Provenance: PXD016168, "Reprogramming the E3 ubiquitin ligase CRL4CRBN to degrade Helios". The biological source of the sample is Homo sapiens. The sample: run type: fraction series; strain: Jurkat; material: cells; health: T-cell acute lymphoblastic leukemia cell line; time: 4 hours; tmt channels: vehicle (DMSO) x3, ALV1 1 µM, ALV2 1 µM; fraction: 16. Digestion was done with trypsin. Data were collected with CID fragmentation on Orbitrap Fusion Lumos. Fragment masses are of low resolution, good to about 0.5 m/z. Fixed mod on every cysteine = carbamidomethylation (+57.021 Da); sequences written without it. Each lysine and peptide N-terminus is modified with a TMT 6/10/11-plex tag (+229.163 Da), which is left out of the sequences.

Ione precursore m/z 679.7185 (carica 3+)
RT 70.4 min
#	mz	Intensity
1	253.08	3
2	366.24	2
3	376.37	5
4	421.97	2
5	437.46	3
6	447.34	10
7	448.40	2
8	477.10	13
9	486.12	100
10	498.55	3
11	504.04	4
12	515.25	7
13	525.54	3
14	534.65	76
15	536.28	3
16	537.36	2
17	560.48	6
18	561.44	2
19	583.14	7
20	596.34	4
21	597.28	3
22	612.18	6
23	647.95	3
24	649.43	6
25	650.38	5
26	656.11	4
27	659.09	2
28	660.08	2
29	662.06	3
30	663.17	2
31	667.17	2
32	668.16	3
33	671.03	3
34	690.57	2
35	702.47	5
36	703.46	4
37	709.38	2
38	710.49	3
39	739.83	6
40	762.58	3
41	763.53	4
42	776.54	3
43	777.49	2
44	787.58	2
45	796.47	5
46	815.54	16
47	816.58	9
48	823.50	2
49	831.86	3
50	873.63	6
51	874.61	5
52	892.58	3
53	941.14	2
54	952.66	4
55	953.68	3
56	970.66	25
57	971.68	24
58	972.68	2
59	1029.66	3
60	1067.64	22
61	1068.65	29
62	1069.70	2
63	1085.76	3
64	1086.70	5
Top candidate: GTSGGLLHDPPSEIAK
Assignment confidence: 0.99
Alternative assignments: none
Modifications: only the fixed ones | Formula: C84[13C]8H151N21[15N]2O28 | Mass error: +1.4 ppm | Explained intensity: 66% | Bond coverage: 9 of 15 | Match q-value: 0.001 | Protein: Divergent protein kinase domain 2A (DIPK2A, Q8NDZ4)
Peak labels: 376.37 [y1+] | 447.34 [y2+] | 448.40 [y2+ isotope] | 477.10 [b8++] | 486.12 [y7++] | 534.65 [b9++] | 560.48 [y3+] | 561.44 [y3+ isotope] | 702.47 [b6+] | 776.54 [y5+] | 815.54 [b7+] | 816.58 [b7+ isotope] | 873.63 [y6+] | 970.66 [y7+] | 1067.64 [b9+] | 1068.65 [y8-NH3+] | 1069.70 [y8-NH3+ isotope] | 1085.76 [y8+]